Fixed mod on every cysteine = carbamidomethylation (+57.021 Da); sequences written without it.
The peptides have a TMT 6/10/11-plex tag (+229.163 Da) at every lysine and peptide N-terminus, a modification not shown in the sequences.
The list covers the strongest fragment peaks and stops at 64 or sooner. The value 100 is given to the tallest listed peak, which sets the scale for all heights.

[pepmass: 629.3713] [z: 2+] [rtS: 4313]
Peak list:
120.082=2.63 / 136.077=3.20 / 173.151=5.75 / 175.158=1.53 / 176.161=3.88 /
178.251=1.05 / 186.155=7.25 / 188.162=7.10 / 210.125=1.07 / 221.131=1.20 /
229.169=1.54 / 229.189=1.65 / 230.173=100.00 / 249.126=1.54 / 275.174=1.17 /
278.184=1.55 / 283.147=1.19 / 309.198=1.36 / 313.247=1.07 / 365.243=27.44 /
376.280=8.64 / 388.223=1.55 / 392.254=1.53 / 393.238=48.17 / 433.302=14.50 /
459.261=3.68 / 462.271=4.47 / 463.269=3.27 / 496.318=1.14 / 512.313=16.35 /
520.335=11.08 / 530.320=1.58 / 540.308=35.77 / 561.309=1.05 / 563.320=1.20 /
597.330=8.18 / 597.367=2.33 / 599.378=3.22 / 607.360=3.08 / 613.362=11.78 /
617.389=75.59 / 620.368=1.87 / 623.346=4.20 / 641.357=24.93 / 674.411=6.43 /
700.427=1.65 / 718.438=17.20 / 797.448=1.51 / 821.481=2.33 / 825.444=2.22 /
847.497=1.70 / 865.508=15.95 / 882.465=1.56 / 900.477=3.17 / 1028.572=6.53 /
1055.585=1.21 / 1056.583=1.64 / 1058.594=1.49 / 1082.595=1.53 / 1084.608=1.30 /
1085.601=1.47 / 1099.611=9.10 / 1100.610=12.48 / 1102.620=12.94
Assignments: y1 +K at 376.280 | y2 +G at 433.302 | y3 +S at 520.335 | y4 +P at 617.389 | y4^2 at 309.198 | y5 +T at 718.438 | y6 +F at 865.508 | b1 +Y at 393.238 | b2 +F at 540.308 | b3 +T at 641.357 | b5 +PS at 825.444 | b6 +G at 882.465 | y4-18 at 599.378 | y5-18 at 700.427 | y6-18 at 847.497 | b3-18 at 623.346 | a1 at 365.243 | a2 at 512.313 | a3 at 613.362 | a5 at 797.448 | p-18^2 at 620.368 | internal-FT-28 at 221.131 | internal-FT at 249.126 | imm(F) at 120.082 | imm(Y) at 136.077 | intact tag at 230.173
Ranked matches:
1. YFTPSGK: 0.99
Molecular formula: C54[13C]8H94N10[15N]2O15
Precursor error: +8.7 ppm
Backbone bonds with an ion: 6 of 6
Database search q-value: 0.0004
From protein: 4Fe-4S ferredoxin, iron-sulfur binding (Dhaf_0257, B8G0Q6)
Measured neutral mass: 1256.728 Da

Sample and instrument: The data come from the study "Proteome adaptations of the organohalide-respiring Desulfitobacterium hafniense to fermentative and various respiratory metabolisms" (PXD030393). Sample from Desulfitobacterium hafniense DCB-2. Conditions of this sample: strain: DCB-2; material: cells; extract: OFF-Gel peptide fraction; fraction: 12. The digestion used trypsin. Run on Orbitrap Fusion Lumos, fragmented with HCD.